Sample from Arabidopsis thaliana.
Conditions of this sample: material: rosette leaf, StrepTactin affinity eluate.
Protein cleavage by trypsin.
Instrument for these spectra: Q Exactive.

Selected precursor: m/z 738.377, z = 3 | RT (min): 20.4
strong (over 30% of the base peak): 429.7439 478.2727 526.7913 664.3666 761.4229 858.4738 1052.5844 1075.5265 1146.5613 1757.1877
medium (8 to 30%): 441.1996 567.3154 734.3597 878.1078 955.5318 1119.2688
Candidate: STQAASTSTTPQPPPPPPPPEK
Probability: 0.90
Chemical formula: C97H153N25O34
Share of listed intensity explained: 69%
Cleavages seen: 6 of 21
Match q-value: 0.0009
Protein match: NADH dehydrogenase [ubiquinone] flavoprotein 1, mitochondrial (At5g08530, Q9FNN5)
Location: 31-52
Organism: Arabidopsis thaliana
Specificity: one end was not made by the enzyme
Order not fixed by the main ion series: S1-Q12, P18-K22
Peak assignments: 567.3154 y5; 664.3666 y6; 761.4229 y7; 858.4738 y8; 429.7439 y8++; 955.5318 y9; 478.2727 y9++; 1052.5844 y10; 526.7913 y10++